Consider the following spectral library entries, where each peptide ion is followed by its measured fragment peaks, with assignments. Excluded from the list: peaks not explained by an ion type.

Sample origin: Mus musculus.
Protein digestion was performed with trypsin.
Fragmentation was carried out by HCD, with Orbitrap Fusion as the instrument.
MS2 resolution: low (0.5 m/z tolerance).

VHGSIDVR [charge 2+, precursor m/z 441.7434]
175.18[17] (y1)
209.25[16] (a2)
220.18[21] (b2-NH3)
237.19[49] (b2)
274.25[100] (y2)
392.38[71] (y7++)
432.59[18] (p-H2O++)
589.29[7] (y5)
609.29[13] (b6)
610.27[5] (b6 M+1)
646.34[77] (y6)
647.34[24] (y6 M+1)
708.26[2] (b7)
783.43[3] (y7)
Estimated confidence: confident, 99%